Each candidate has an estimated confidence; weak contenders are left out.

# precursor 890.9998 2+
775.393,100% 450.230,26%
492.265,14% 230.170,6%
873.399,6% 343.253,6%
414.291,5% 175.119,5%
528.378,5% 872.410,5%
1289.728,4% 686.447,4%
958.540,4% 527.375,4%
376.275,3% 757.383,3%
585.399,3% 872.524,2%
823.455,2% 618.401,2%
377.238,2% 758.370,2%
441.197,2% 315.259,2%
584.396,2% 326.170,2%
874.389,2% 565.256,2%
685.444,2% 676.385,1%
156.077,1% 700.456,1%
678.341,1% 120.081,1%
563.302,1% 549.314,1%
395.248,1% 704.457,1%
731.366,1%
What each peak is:
mz,ion
492.265,b2
230.170,intact tag
1289.728,y10
958.540,y7
376.275,y1
823.455,b5
618.401,y3
377.238,b1
676.385,b4
120.081,immonium F
563.302,b3
Proposed peptide: [+229.1629]-FN[+0.9840]ALFPGADIEK[+229.1629]
Reliability: 0.85
Runners-up: something else (0.15)
Elemental formula: C78[13C]8H131N15[15N]2O23
Calculated mass: 1779.9813 Da
Explained intensity: 18%
Backbone bonds with an ion: 7 of 11
Protein match: Isoleucine--tRNA ligase (ileS, A0A6P1ZMJ1)
Position in protein: 226-237
Order not shown by the fragments: P6-D9, I10-E11

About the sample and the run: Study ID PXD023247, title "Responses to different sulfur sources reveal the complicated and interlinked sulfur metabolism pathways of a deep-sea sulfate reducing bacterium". Species of origin: Oceanidesulfovibrio marinus. The sample: run type: fraction series; strain: CS1; material: cells. Protease used: trypsin. Spectra from Q Exactive Plus, fragmentation method HCD.